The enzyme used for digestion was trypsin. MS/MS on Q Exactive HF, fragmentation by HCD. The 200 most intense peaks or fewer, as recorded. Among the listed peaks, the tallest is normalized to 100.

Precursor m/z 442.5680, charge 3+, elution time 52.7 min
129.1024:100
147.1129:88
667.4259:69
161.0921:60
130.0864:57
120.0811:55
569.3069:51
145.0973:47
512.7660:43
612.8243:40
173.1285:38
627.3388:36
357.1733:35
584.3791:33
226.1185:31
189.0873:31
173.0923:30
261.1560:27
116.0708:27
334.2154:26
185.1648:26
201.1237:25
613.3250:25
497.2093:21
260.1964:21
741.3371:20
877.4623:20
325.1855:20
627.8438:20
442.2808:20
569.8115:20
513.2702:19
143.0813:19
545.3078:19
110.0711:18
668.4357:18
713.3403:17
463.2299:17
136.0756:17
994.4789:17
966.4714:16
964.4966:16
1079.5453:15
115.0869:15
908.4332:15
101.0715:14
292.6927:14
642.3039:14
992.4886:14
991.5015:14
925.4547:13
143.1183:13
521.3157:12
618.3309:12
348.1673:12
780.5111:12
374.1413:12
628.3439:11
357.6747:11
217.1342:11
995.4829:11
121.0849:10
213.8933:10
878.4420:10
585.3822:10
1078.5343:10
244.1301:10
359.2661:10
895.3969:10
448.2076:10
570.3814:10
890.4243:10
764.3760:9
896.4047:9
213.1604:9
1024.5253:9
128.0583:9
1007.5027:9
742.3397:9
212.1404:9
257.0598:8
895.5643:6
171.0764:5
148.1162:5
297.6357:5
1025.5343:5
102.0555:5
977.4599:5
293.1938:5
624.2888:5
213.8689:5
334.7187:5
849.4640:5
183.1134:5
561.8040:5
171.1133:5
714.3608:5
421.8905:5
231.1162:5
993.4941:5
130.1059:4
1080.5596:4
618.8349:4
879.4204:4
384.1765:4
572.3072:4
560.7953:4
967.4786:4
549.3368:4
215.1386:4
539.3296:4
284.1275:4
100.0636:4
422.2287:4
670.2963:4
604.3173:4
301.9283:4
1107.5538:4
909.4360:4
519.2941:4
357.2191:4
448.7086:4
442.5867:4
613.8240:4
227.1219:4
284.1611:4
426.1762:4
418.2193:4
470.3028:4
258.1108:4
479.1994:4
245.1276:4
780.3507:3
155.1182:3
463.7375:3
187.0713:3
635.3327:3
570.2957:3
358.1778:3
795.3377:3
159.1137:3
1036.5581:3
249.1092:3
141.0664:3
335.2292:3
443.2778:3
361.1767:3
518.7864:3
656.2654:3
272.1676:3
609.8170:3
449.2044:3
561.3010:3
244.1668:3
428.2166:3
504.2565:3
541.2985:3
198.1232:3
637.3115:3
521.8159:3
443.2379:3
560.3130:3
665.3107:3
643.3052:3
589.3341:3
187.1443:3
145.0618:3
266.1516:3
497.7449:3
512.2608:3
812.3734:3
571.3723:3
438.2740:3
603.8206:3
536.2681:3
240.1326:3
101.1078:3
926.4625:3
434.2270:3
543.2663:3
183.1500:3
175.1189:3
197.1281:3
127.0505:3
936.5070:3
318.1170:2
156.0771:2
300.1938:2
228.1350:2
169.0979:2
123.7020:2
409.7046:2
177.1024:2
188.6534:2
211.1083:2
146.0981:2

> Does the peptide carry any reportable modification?
No modifications to list.

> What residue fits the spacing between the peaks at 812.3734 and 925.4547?
Between the peaks lies a gap of 113.0813, matching leucine or isoleucine (L/I), for which the residue mass is 113.0841.

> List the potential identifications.
1. TSLVLRYCENK [near certain, 99%]

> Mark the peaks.
101.1078: immonium K, 102.0555: immonium E, 129.1024: y1-18, 130.0864: y1-17, 130.1059: y1-18 iso1, 136.0756: immonium Y, 147.1129: y1, 148.1162: y1 iso1, 161.0921: a2, 171.0764: b2-18, 189.0873: b2, 244.1301: y2-17, 261.1560: y2, 284.1611: b3-18, 300.1938: internal SLV, 463.2299: y7^2+, 504.2565: y8-17^2+, 512.7660: y8^2+, 513.2702: y8^2+ iso1, 536.2681: internal LRYC, 560.7953: y9-17^2+, 561.3010: y9-17^2+ iso1, 569.3069: y9^2+, 569.8115: y9^2+ iso1, 603.8206: y10-18^2+, 604.3173: y10-17^2+, 612.8243: y10^2+, 613.3250: y10^2+ iso1, 613.8240: y10^2+ iso2, 656.2654: y5, 812.3734: y6, 908.4332: y7-17, 909.4360: y7-17 iso1, 925.4547: y7, 926.4625: y7 iso1, 1007.5027: y8-17, 1024.5253: y8, 1025.5343: y8 iso1

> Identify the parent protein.
Ras-related protein Rab-21 (Rab21, P35282), residues 31 to 41.